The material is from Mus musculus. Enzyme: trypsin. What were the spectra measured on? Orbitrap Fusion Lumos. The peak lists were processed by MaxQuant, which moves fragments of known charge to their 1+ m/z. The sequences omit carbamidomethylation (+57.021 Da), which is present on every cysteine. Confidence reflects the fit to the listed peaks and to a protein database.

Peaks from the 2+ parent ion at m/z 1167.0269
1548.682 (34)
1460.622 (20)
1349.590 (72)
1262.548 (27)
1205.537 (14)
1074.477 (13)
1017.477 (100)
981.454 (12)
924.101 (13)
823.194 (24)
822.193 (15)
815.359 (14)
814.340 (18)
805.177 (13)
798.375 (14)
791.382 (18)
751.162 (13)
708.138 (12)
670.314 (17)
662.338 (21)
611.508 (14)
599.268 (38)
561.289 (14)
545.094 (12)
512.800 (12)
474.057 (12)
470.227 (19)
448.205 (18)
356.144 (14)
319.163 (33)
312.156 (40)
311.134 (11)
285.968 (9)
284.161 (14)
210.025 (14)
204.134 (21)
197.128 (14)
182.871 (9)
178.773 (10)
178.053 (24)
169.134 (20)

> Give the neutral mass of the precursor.
In daltons, 2332.039, from (m/z − 1.00728) × 2.

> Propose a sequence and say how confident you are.
SVPVDSAEAQSGGMPEETLEN(+0.98)GK
Certainty: 99%

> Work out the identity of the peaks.
204.134 y(2)
319.163 y(3)
448.205 y(4)
561.289 y(5)
662.338 y(6)
791.382 y(7)
1017.477 y(9)
1205.537 y(11)
1262.548 y(12)
1349.590 y(13)
1548.682 y(15)
284.161 b(3)
1460.622 y(14)-NH3
169.134 internal VP-CO
197.128 internal VP
312.156 internal PVD
356.144 internal PEE
470.227 internal PVDSA
599.268 internal PVDSAE

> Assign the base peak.
The ion observed at m/z 1017.477 is y(9). It represents the last 9 residues (PEETLENGK), charge 1+.

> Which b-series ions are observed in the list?
b3.